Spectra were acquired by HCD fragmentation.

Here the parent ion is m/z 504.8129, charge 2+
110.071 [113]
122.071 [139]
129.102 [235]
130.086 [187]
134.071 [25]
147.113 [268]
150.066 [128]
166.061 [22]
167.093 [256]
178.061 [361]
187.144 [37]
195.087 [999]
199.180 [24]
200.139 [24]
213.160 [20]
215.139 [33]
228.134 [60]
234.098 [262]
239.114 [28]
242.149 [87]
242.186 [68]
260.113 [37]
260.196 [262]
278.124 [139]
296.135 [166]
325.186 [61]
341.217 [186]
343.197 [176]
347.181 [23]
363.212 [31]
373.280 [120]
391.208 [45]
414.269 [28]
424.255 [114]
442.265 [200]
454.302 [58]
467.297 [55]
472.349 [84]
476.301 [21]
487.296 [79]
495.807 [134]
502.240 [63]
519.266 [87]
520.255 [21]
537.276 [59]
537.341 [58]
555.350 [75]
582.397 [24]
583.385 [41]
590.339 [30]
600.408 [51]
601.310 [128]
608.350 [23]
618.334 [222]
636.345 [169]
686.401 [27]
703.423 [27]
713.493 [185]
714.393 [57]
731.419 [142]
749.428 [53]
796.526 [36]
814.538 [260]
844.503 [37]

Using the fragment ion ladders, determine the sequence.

Precursor m/z 504.8129 at 2+ works out to 1007.611 Da neutral mass.

y fragments, read from the C-terminus, starting with one water and one proton (19.018):
y1 147.113: +128.095 = K
y2 260.196: +113.083 = L/I
y3 373.280: +113.084 = L/I
y4 472.349: +99.069 = V
y5 600.408: +128.059 = Q
y6 713.493: +113.085 = L/I
y7 814.538: +101.045 = T
MH+ exceeds the last y ion by 194.08, corresponding to perhaps G + H (order unknown)

b ions in order from the N-terminus, measured from a proton (1.007):
b2 195.087: +194.080 = perhaps G + H (order unknown)
b3 296.135: +101.048 = T
b5 537.276: +241.141 = perhaps L/I + Q (order unknown)
b6 636.345: +99.069 = V
b7 749.428: +113.083 = L/I
Step from the last b ion to MH+ less water: 241.18 = perhaps K + L/I (order unknown)

So far the sequence reads [194.080]TLQVLLK, with masses in place of the unread parts. I and L are not distinguished.

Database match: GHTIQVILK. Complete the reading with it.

GH accounts for the 194.080 gap (calc. 194.080).
Calculated mass 1007.613 Da; observed 1007.611 Da.

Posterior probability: 99%
Peak assignments:
- 110.071: imm H
- 129.102: y1-H2O
- 130.086: y1-NH3
- 147.113: y1
- 167.093: a2
- 187.144: int. TI-CO
- 195.087: b2
- 200.139: int. QV-CO
- 213.160: int. VI
- 215.139: int. TI
- 228.134: int. QV
- 239.114: int. HT
- 242.149: int. IQ
- 242.186: y2-H2O
- 260.196: y2
- 278.124: b3-H2O
- 296.135: b3
- 325.186: int. TIQ-H2O
- 341.217: int. IQV
- 343.197: int. TIQ
- 373.280: y3
- 391.208: b4-H2O
- 442.265: int. TIQV
- 454.302: int. IQVI
- 467.297: y8-H2O++
- 472.349: y4
- 476.301: y8++
- 495.807: p-H2O++
- 519.266: b5-H2O
- 520.255: b5-NH3
- 537.276: b5
- 583.385: y5-NH3
- 600.408: y5
- 608.350: a6
- 618.334: b6-H2O
- 636.345: b6
- 713.493: y6
- 731.419: b7-H2O
- 749.428: b7
- 796.526: y7-H2O
- 814.538: y7
- 844.503: b8-H2O